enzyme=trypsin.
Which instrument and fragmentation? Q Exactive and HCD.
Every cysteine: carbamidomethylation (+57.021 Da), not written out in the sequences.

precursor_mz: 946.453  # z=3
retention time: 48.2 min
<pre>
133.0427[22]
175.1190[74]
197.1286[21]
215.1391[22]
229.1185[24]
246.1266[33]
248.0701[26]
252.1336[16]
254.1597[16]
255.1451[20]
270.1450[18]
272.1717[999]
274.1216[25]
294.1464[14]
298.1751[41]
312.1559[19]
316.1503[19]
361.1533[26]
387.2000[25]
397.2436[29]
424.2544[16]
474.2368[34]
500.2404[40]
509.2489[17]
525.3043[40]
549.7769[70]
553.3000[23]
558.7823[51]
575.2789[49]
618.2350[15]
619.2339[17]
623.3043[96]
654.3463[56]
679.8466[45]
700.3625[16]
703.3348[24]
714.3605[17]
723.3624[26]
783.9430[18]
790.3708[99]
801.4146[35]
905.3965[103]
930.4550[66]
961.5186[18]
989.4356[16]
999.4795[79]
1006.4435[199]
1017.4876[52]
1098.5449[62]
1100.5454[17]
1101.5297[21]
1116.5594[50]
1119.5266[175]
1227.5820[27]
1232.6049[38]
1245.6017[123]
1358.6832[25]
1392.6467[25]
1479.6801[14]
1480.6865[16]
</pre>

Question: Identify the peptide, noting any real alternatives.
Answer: TPVVQEFESVELSCIITDSQTSDPR
Reliability: 0.95

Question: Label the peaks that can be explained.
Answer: C(cam) immonium 133.0427 | y1 175.1190 | int PV 197.1286 | int IT 215.1391 | int VE 229.1185 | int CI-CO 246.1266 | int SC 248.0701 | y2-H2O 254.1597 | y2-NH3 255.1451 | y2 272.1717 | int CI 274.1216 | b3 298.1751 | int ESV 316.1503 | int LSC 361.1533 | y3 387.2000 | b4 397.2436 | int PVVQ 424.2544 | y4 474.2368 | b5 525.3043 | int PVVQE 553.3000 | y5 575.2789 | b6 654.3463 | int PVVQEF 700.3625 | y6 703.3348 | y7 790.3708 | b7 801.4146 | y8 905.3965 | b8 930.4550 | b9-H2O 999.4795 | y9 1006.4435 | b9 1017.4876 | b10-H2O 1098.5449 | b10 1116.5594 | y10 1119.5266 | b11-H2O 1227.5820 | y11 1232.6049 | b11 1245.6017 | b12 1358.6832 | y12 1392.6467 | y13 1479.6801 | y13 13C 1480.6865

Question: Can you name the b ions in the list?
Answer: b3, b4, b5, b6, b7, b8, b9, b10, b11 and b12.

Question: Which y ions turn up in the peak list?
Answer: y1, y2, y3, y4, y5, y6, y7, y8, y9, y10, y11, y12 and y13.

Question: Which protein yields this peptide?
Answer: Junctional adhesion molecule C (JAM3, Q9BX67), residues 40 to 64.